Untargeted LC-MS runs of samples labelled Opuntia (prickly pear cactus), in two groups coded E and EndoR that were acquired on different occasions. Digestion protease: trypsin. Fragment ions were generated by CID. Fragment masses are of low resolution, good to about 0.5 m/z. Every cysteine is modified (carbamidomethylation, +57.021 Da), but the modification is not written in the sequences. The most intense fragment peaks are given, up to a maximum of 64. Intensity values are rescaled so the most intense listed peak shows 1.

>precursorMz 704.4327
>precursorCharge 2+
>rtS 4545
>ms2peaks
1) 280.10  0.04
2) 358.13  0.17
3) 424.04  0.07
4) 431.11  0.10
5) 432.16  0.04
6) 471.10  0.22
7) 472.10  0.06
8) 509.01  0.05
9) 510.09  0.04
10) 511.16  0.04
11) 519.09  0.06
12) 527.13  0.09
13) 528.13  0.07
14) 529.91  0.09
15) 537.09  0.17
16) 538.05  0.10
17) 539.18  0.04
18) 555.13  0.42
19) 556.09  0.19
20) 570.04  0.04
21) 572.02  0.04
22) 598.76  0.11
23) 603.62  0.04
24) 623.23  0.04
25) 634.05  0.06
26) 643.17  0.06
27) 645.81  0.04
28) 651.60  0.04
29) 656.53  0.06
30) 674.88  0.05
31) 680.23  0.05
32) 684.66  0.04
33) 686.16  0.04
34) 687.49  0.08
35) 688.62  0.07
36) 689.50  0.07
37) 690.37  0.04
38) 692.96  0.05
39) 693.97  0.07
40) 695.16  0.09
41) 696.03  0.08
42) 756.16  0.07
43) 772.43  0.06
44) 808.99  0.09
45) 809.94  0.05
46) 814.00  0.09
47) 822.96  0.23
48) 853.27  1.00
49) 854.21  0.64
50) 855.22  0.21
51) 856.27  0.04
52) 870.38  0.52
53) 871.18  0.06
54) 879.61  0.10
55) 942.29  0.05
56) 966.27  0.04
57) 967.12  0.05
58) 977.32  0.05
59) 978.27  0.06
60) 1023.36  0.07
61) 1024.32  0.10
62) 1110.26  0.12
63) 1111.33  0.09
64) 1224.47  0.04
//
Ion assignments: [(280.10, "b3-H2O"), (424.04, "b5-H2O"), (431.11, "y4"), (432.16, "y4 13C"), (527.13, "a6"), (529.91, "y5"), (537.09, "b6-H2O"), (555.13, "b6"), (556.09, "b6 13C"), (634.05, "b7-H2O"), (643.17, "y6"), (695.16, "precursor-H2O²⁺"), (756.16, "y7"), (853.27, "y8"), (854.21, "y8 13C"), (966.27, "y9"), (977.32, "b10"), (1023.36, "y10"), (1110.26, "y11"), (1111.33, "y11 13C")]
Possible peptides:
* PSLSGIPLLVLGNK, probability 99%
Mods: none; Elemental formula: C65H114N16O18; Calculated monoisotopic mass: 1406.8497 Da; Mass error: +0.8 ppm; Bonds covered: 8 of 13; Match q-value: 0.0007; Neutral mass: 1406.851 Da; Residues whose order the peaks leave open: P1-L3, L11-K14